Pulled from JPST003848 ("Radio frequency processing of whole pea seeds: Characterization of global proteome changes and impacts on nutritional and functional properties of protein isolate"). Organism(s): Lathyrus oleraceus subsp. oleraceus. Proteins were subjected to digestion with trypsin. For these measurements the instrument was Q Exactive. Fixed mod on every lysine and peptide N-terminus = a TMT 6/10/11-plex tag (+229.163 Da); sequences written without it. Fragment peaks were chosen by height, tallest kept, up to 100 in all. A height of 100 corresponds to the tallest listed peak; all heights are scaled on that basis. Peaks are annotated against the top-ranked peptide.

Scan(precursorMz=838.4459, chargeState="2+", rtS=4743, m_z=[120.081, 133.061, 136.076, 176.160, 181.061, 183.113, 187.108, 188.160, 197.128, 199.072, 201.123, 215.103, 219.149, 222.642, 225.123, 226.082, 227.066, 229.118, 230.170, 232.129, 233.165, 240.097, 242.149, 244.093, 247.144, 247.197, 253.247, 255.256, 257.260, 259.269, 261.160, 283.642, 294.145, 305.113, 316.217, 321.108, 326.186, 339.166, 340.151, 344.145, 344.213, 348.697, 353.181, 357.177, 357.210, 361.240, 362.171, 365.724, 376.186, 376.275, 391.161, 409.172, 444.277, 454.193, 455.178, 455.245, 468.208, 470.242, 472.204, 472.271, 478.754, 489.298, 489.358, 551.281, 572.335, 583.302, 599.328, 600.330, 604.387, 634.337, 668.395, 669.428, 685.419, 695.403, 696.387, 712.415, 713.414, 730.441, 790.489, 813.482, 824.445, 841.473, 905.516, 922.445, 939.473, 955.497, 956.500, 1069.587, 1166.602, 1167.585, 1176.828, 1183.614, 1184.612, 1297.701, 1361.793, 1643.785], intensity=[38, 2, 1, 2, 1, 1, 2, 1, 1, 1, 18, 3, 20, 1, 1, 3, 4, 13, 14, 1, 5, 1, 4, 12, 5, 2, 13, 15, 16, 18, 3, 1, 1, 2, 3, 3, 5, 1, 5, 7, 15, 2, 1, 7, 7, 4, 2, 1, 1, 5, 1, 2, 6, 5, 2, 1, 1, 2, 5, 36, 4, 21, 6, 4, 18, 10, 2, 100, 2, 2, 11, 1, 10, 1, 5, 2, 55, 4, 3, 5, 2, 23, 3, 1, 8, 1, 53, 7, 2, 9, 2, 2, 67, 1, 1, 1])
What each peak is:
| m/z | ion |
|---|---|
| 120.08 | imm F |
| 133.06 | y1 |
| 201.12 | int(DL-CO) |
| 215.10 | y2-NH3 |
| 219.15 | int(FV-CO) |
| 229.12 | int(DL) |
| 230.17 | intact tag |
| 232.13 | y2 |
| 233.17 | int(LF-CO) |
| 242.15 | int(QL) |
| 244.09 | int(QD) |
| 247.14 | int(FV) |
| 261.16 | int(LF) |
| 316.22 | a1 |
| 344.15 | int(DLD) |
| 344.21 | b1 |
| 357.18 | int(LQD) |
| 362.17 | y3-NH3 |
| 376.19 | int(DLF) |
| 444.28 | a2 |
| 455.25 | b2-NH3 |
| 472.20 | int(QDLD) |
| 472.27 | b2 |
| 572.34 | a3 |
| 583.30 | b3-NH3 |
| 600.33 | b3 |
| 685.42 | a4 |
| 695.40 | b4-H2O |
| 696.39 | b4-NH3 |
| 713.41 | b4 |
| 813.48 | a5 |
| 824.45 | b5-NH3 |
| 841.47 | b5 |
| 939.47 | b6-NH3 |
| 956.50 | b6 |
| 1069.59 | b7 |
| 1166.60 | b8-H2O |
| 1167.59 | b8-NH3 |
| 1184.61 | b8 |
| 1297.70 | b9 |
Leading candidate: NQQLQDLDLFVN
Certainty: weak
Other candidates: NQQLQDLDIFVN [weak]
These differ only by I and L, which have the same mass.